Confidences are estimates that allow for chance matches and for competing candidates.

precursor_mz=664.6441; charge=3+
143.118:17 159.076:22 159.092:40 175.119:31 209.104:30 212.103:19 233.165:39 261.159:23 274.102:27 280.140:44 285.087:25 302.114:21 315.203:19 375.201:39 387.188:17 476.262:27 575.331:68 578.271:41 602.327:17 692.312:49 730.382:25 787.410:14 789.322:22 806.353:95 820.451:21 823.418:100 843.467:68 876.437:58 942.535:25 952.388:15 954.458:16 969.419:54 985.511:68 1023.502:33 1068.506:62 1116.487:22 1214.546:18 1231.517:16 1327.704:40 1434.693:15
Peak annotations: 175.119 is y1+, 578.271 is y5+, 692.312 is y6+, 806.353 is y7+, 969.419 is y8+, 1116.487 is y9+, 1231.517 is y10+, 209.104 is b2+, 280.140 is b3+, 476.262 is b5+, 575.331 is b6+, 876.437 is b8+, 1023.502 is b9+, 789.322 is y7-NH3+, 952.388 is y8-NH3+, 302.114 is int WD, 159.092 is Imm-W
Peptide: AHAPVVWDFYNNGC(cam)SVR (very strong, 99%)
Modified residues: carbamidomethylation on C14; Molecular formula: C89H126N26O25S; Error: -0.2 ppm; Share of listed intensity explained: 48%; Bonds covered: 11 of 16; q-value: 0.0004; From protein: Bifunctional lysine-specific demethylase and histidyl-hydroxylase (NEMVEDRAFT_v1g39428, A7SAW0); Location: 27-43; Residues the ladder does not order: A1-H2, P4-V5, G13-V16

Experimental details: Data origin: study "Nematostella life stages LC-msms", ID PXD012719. organism=Nematostella vectensis. Peptides were produced with trypsin as the protease. Spectrometer: Q Exactive. Processing: isotope clusters collapsed and converted to charge 1; other peaks left as measured.